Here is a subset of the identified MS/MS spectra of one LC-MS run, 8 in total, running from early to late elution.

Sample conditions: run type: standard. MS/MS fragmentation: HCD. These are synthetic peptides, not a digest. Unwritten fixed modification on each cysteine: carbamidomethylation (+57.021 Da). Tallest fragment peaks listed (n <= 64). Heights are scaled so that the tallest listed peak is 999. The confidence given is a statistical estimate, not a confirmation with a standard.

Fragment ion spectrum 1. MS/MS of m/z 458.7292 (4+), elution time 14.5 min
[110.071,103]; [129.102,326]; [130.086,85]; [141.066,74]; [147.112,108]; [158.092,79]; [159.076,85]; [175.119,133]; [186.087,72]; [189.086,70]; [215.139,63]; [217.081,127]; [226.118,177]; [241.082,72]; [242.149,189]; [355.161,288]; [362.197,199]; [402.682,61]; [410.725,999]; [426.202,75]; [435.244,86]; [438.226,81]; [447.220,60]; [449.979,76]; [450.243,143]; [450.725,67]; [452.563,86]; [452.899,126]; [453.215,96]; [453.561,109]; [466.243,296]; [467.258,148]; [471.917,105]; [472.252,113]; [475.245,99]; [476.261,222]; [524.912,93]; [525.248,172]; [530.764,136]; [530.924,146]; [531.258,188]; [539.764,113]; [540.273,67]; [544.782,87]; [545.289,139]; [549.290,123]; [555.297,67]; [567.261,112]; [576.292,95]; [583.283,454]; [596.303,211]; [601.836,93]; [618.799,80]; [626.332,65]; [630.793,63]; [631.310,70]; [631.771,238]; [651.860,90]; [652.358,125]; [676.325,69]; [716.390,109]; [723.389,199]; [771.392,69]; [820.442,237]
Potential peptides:
#1 IQPQEASEEPPAHKDR (confidence 0.99)
Precursor neutral mass: 1830.888 Da
Peak labels: {"410.725": "y7²⁺", "583.283": "y10²⁺", "466.243": "y8-H2O²⁺", "355.161": "internal-PQE", "820.442": "y7", "596.303": "b5", "362.197": "y6²⁺", "723.389": "y6", "242.149": "b2", "531.258": "y9-NH3²⁺", "226.118": "internal-QP", "467.258": "b4", "530.924": "y14³⁺", "530.764": "y9-H2O²⁺", "175.119": "y1", "217.081": "internal-SE", "539.764": "y9²⁺", "110.071": "immonium H", "475.245": "y8²⁺", "159.076": "internal-AS", "618.799": "y11²⁺", "158.092": "y1-NH3", "141.066": "internal-AS-H2O", "189.086": "internal-SE-CO", "555.297": "y4", "626.332": "y5"}

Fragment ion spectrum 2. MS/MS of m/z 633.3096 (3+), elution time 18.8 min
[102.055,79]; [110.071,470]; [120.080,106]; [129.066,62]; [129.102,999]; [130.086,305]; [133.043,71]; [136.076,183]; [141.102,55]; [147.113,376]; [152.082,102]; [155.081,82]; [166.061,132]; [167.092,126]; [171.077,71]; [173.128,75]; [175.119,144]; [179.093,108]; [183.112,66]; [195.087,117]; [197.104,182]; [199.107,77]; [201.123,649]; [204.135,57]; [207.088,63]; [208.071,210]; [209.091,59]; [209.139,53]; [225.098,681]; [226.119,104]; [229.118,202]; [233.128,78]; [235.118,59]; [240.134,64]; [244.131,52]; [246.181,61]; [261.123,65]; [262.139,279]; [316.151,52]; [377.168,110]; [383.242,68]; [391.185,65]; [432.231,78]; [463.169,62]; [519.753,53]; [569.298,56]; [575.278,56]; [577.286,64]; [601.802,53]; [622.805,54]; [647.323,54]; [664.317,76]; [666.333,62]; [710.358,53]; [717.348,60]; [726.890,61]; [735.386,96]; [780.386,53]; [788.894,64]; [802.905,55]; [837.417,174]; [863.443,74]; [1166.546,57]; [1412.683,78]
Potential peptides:
#1 SHPPRQQQQFSSLDDK (confidence 0.90)
Precursor neutral mass: 1896.907 Da
Peak labels: {"129.102": "y1-H2O", "225.098": "b2", "110.071": "immonium H", "147.113": "y1", "130.086": "y1-NH3", "262.139": "y2", "197.104": "a2", "837.417": "y14²⁺", "377.168": "y3", "120.080": "immonium F", "735.386": "internal-PPRQQQ", "664.317": "y6", "788.894": "y13²⁺", "577.286": "y5", "207.088": "b2-H2O", "780.386": "y13-NH3²⁺", "316.151": "internal-SLD", "244.131": "y2-H2O"}

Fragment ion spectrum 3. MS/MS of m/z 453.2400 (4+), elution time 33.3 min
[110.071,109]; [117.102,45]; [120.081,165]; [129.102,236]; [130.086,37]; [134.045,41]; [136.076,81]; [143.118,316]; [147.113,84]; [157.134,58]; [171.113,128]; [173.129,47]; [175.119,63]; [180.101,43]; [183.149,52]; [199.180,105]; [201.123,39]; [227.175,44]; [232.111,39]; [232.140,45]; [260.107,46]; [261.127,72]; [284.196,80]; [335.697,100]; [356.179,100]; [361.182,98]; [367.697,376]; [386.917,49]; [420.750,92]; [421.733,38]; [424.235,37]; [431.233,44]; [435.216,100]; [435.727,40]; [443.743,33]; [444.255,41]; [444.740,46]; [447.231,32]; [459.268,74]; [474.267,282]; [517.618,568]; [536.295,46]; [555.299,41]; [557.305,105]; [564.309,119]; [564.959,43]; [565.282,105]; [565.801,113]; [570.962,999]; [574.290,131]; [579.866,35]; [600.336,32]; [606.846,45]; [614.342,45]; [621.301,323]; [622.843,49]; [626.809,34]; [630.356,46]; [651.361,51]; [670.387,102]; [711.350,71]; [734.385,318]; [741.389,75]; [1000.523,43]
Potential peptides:
#1 VCGLRLIESAHDNGLR (confidence 0.90)
Precursor neutral mass: 1808.931 Da
Peak labels: {"570.962": "y15³⁺", "517.618": "y14³⁺", "574.290": "y5", "110.071": "immonium H", "435.216": "y8²⁺", "356.179": "y6²⁺", "459.268": "y4", "711.350": "y6", "175.119": "y1", "260.107": "b2", "232.111": "a2"}

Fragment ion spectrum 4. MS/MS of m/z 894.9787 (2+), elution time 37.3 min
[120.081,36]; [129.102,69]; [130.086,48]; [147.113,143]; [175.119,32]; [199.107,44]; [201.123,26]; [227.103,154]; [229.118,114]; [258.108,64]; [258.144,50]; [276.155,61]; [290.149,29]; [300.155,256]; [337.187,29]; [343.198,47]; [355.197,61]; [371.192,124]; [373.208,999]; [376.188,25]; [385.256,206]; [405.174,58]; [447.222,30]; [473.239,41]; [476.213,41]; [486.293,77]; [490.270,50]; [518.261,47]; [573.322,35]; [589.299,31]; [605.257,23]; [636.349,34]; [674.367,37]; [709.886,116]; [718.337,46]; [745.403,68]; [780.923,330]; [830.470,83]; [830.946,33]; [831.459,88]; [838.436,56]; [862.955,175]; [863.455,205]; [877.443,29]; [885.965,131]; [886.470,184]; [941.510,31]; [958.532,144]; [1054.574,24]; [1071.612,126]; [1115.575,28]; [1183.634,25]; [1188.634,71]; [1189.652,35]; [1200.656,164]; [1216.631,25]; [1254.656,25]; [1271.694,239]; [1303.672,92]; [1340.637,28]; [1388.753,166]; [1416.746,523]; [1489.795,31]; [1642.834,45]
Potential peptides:
#1 LDAAFAEIQRTSLPEK (confidence 0.99)
Precursor neutral mass: 1787.943 Da
Peak labels: {"373.208": "y3", "1416.746": "b13", "780.923": "y14²⁺", "300.155": "b3", "1271.694": "y11", "886.470": "precursor-NH3²⁺", "1388.753": "a13", "1200.656": "y10", "227.103": "internal-PE", "958.532": "y8", "147.113": "y1", "885.965": "precursor-H2O²⁺", "1071.612": "y9", "371.192": "b4", "709.886": "y12²⁺", "229.118": "b2", "1303.672": "b12", "830.470": "y7", "486.293": "y4", "1188.634": "a11", "129.102": "y1-H2O", "745.403": "y13²⁺", "258.108": "internal-DAA", "276.155": "y2", "355.197": "y3-H2O", "405.174": "internal-DAAF", "838.436": "y15²⁺", "258.144": "y2-H2O", "130.086": "y1-NH3", "518.261": "b5", "343.198": "a4", "718.337": "b7", "1642.834": "b15", "199.107": "internal-PE-CO", "674.367": "y6", "120.081": "immonium F", "573.322": "y5", "636.349": "y11²⁺", "1489.795": "y13", "589.299": "b6", "941.510": "y8-NH3", "290.149": "internal-AAF", "1115.575": "b10", "201.123": "a2", "1183.634": "y10-NH3", "1216.631": "b11", "1254.656": "y11-NH3"}

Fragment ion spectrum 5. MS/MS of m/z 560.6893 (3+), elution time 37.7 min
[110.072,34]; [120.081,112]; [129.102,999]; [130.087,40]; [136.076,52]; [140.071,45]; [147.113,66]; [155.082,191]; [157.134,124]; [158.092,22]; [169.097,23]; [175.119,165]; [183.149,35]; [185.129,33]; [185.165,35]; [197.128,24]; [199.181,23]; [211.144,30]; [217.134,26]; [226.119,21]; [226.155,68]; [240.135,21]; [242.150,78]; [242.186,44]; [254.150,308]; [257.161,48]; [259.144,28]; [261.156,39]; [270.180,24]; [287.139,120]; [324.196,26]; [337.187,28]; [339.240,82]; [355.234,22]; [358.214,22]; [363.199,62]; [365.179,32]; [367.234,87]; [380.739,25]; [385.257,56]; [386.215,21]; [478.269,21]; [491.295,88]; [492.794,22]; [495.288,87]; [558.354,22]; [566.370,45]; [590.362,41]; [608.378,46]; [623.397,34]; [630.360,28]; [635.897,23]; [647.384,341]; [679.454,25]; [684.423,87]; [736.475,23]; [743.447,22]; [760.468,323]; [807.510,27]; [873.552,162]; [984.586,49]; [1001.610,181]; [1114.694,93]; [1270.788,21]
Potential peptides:
#1 ALKPGVIQILGVKTSR (confidence 0.99)
Precursor neutral mass: 1679.046 Da
Peak labels: {"647.384": "y6", "760.468": "y7", "254.150": "internal-PGV", "1001.610": "y9", "175.119": "y1", "873.552": "y8", "157.134": "a2", "1114.694": "y10", "491.295": "y4", "367.234": "internal-PGVI", "684.423": "y13²⁺", "339.240": "internal-LKP", "363.199": "y3", "984.586": "y9-NH3", "608.378": "internal-PGVIQI", "566.370": "b6", "590.362": "y5", "185.129": "b2", "630.360": "y6-NH3", "807.510": "b8", "324.196": "y6²⁺", "380.739": "y7²⁺", "679.454": "b7", "197.128": "b4-NH3²⁺", "270.180": "internal-GVI", "635.897": "y12²⁺", "355.234": "internal-IQI", "492.794": "y9-NH3²⁺", "743.447": "y7-NH3", "158.092": "y1-NH3", "1270.788": "y12"}

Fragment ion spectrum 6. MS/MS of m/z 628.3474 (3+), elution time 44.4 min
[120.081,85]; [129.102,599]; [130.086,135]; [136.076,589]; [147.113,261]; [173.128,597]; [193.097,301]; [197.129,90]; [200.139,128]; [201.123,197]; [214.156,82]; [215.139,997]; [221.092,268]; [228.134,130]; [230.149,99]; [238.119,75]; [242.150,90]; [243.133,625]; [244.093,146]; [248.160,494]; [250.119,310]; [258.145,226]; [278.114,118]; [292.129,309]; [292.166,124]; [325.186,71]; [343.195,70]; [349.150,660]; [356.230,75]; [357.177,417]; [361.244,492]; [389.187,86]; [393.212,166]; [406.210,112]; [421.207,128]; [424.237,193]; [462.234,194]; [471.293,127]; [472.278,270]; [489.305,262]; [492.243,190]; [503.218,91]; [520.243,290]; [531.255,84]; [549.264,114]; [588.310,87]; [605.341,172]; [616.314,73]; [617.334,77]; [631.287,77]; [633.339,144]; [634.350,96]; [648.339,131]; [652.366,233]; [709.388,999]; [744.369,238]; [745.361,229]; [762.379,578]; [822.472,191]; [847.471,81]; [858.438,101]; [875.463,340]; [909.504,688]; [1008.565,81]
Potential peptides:
#1 LENYKNLVSLGYQLTK (confidence 0.99)
Precursor neutral mass: 1882.020 Da
Peak labels: {"709.388": "y6", "215.139": "a2", "909.504": "y8", "349.150": "internal-GYQ", "243.133": "b2", "129.102": "y1-H2O", "173.128": "internal-SL-CO", "136.076": "immonium Y", "762.379": "b6", "248.160": "y2", "361.244": "y3", "357.177": "b3", "875.463": "b7", "250.119": "internal-NY-CO", "292.129": "internal-YQ", "193.097": "internal-GY-CO", "520.243": "b4", "472.278": "y4-NH3", "221.092": "internal-GY", "489.305": "y4", "147.113": "y1", "744.369": "b6-H2O", "652.366": "y5", "258.145": "internal-SLG", "201.123": "internal-SL", "462.234": "internal-LGYQ", "822.472": "y7", "492.243": "a4", "244.093": "internal-EN", "130.086": "y1-NH3", "648.339": "b5", "228.134": "internal-NL", "421.207": "internal-SLGY", "200.139": "internal-NL-CO", "471.293": "y4-H2O", "292.166": "internal-YK", "278.114": "internal-NY", "406.210": "internal-NYK", "858.438": "b7-NH3", "230.149": "y2-H2O", "634.350": "y5-H2O", "503.218": "b4-NH3", "242.150": "internal-QL", "214.156": "internal-QL-CO", "1008.565": "y9", "847.471": "a7", "356.230": "internal-KNL", "325.186": "internal-QLT-H2O", "343.195": "internal-QLT"}

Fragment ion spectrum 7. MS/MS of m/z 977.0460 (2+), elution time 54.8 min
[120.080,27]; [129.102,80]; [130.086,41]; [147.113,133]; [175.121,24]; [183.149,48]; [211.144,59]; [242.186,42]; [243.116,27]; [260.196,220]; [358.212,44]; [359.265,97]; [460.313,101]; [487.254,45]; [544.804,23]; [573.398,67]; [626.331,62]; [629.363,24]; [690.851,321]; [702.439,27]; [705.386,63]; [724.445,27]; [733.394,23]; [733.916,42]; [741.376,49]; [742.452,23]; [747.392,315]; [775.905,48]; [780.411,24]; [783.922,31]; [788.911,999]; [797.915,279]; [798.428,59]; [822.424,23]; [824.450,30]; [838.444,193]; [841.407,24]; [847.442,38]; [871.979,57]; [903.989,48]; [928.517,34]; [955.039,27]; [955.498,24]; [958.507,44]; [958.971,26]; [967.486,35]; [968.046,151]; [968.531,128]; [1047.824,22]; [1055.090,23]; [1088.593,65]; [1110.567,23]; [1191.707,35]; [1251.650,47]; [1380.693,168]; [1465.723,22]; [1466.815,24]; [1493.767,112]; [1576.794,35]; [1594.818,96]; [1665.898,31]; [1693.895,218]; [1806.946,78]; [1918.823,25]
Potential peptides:
#1 PLFEQFGRIYELTVLK (confidence 0.99)
Precursor neutral mass: 1952.077 Da
Peak labels: {"788.911": "b13-H2O²⁺", "690.851": "b11²⁺", "747.392": "b12²⁺", "797.915": "b13²⁺", "260.196": "y2", "1693.895": "b14", "838.444": "b14-H2O²⁺", "1380.693": "b11", "968.046": "precursor-H2O²⁺", "147.113": "y1", "968.531": "precursor-NH3²⁺", "1493.767": "b12", "460.313": "y4", "359.265": "y3", "1594.818": "b13", "129.102": "y1-H2O", "573.398": "y5", "1088.593": "b9", "626.331": "b10²⁺", "211.144": "b2", "871.979": "y14²⁺", "183.149": "a2", "903.989": "b15²⁺", "1251.650": "b10", "487.254": "b4", "358.212": "b3", "242.186": "y2-H2O", "733.916": "y12²⁺", "130.086": "y1-NH3", "847.442": "b14²⁺", "1191.707": "y10", "1576.794": "b13-H2O", "928.517": "y15²⁺", "1665.898": "a14", "702.439": "y6", "120.080": "immonium F", "1466.815": "y12", "544.804": "b9²⁺"}

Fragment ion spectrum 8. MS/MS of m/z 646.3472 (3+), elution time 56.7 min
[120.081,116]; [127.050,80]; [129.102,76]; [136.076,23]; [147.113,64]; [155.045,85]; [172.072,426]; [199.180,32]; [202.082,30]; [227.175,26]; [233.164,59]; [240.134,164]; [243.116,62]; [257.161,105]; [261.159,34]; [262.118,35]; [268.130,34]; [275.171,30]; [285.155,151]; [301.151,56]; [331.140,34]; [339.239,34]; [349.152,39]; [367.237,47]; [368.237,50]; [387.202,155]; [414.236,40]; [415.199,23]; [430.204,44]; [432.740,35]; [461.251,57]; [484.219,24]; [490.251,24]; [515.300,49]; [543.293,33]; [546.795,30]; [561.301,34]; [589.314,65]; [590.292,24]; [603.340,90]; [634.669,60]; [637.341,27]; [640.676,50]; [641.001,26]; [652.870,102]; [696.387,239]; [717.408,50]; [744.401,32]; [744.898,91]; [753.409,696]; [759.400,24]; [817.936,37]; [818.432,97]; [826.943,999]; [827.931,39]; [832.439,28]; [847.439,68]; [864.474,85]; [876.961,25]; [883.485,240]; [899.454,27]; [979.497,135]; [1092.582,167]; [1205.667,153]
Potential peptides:
#1 GNIFNSVLLDFKQWQK (confidence 0.99)
Precursor neutral mass: 1936.020 Da
Peak labels: {"826.943": "y13²⁺", "753.409": "y12²⁺", "172.072": "b2", "883.485": "y14²⁺", "696.387": "y11²⁺", "1092.582": "y8", "1205.667": "y9", "285.155": "b3", "979.497": "y7", "120.081": "immonium F", "257.161": "a3", "652.870": "y10²⁺", "818.432": "y13-NH3²⁺", "744.898": "y12-NH3²⁺", "603.340": "y9²⁺", "864.474": "y6", "155.045": "b2-NH3", "129.102": "y1-H2O", "847.439": "y6-NH3", "589.314": "y4", "147.113": "y1", "233.164": "internal-IF-CO", "461.251": "y3", "301.151": "internal-NSV", "717.408": "y5", "640.676": "precursor-NH3³⁺", "414.236": "internal-NSVL", "349.152": "internal-FNS", "817.936": "y13-H2O²⁺", "262.118": "internal-FN", "432.740": "y6²⁺", "261.159": "internal-IF", "331.140": "internal-FNS-H2O", "268.130": "b3-NH3", "744.401": "y12-H2O²⁺", "199.180": "internal-LL-CO", "546.795": "y8²⁺", "275.171": "y2", "202.082": "internal-NS", "227.175": "internal-LL", "490.251": "y7²⁺", "415.199": "b4-NH3"}